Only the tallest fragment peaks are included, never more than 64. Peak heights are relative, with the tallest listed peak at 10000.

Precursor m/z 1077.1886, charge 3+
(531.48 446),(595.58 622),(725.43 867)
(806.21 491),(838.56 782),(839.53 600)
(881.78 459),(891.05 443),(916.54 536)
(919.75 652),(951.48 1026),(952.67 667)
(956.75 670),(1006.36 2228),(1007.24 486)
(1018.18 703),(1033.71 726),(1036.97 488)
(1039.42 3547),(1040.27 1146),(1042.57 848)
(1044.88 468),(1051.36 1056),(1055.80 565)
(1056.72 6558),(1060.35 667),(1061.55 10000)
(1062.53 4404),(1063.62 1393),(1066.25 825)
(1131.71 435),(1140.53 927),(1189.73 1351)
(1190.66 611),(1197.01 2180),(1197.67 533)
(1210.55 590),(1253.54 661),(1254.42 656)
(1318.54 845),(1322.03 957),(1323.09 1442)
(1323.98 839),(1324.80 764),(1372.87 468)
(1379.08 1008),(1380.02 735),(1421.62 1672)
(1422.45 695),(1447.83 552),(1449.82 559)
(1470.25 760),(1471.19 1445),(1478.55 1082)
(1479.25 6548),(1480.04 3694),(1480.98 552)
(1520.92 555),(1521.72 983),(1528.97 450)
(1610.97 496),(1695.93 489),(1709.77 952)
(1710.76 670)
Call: DVMQNHLLQMLC(+71.04)LVAMEKPASTNSDDVR - 70%
Measured neutral mass: 3228.544 Da
Peak assignments: 1061.55 [y10+]; 1189.73 [y11+]; 1318.54 [y12+]; 1449.82 [y13+]; 1520.92 [y14+]; 1140.53 [y20++]; 1197.01 [y21++]; 1322.03 [y23++]; 1379.08 [y24++]; 725.43 [b6+]; 838.56 [b7+]; 951.48 [b8+]; 1210.55 [b10+]; 1610.97 [b13+]; 1709.77 [b14+]; 891.05 [b15++]; 1421.62 [b25++]; 1478.55 [b26++]; 952.67 [b8+ isotope]; 1062.53 [y10+ isotope]; 1190.66 [y11+ isotope]; 1710.76 [b14+ isotope]

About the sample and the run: The analysed material came from Homo sapiens. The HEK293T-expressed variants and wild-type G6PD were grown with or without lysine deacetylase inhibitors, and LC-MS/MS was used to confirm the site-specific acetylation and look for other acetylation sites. Sample conditions: strain: HEK293T; material: Flag-immunopurified G6PD from cells; genotype: G6PD site-specific acetyl-lysine K386; extract: in-gel trypsin digest of G6PD band. Digest: trypsin. These are CID spectra acquired on LTQ Orbitrap. Fragment masses are of low resolution, good to about 0.5 m/z.